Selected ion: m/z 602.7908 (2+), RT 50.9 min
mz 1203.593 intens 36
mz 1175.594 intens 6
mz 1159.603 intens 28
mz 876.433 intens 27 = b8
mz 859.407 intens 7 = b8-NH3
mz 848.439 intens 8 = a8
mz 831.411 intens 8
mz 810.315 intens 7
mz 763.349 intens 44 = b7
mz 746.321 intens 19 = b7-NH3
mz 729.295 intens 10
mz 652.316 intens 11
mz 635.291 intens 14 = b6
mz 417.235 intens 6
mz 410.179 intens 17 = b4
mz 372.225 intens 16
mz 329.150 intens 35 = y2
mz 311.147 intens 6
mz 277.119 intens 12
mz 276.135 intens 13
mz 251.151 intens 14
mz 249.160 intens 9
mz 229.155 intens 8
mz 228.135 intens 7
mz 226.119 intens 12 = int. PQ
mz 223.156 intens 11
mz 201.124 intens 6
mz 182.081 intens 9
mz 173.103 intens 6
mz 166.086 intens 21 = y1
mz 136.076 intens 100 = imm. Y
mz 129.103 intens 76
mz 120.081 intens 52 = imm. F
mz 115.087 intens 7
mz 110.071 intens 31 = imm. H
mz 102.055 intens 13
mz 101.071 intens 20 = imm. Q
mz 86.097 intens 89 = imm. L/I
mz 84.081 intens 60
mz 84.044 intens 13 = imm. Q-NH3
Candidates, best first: {"SAHNPQQIYF": 0.99}
Molecular formula: C55H77N15O16
Precursor error: -0.2 ppm
Intensity explained: 57%
Cleavages seen: 5 of 9
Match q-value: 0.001
From protein: Cytosolic carboxypeptidase 1 (AGTPBP1, Q9UPW5)
Organism: Homo sapiens
Stretches of unproven order: S1-N4, P5-Q6

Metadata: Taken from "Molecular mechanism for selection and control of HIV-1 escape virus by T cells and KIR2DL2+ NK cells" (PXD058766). Species listed for the study: Homo sapiens and Human immunodeficiency virus 1. The study examines how HLA-C*12:02-restricted CD8+ T cells select an HIV-1 Pol escape mutant (PolV472A) and how KIR2DL2+ NK cells recognise cells infected with it. HLA class I immunopeptidomes were profiled from CD4.221-C*12:02 cells infected with wild-type NL4-3 or the PolV472A mutant virus, each sample split into odd and even HPLC fraction pools. Recorded for this sample: strain: CD4.221-C*12:02; material: B lymphoblastoid cells; treatment: HIV-1 NL4-3 PolV472A infection; genotype: virus Pol V472A mutant; time: 3 days post infection; extract: HLA class I peptides (W6/32 immunoprecipitation); fraction: even fraction pool. The samples were not digested with a protease. The mass spectrometer used for acquisition was Q Exactive HF.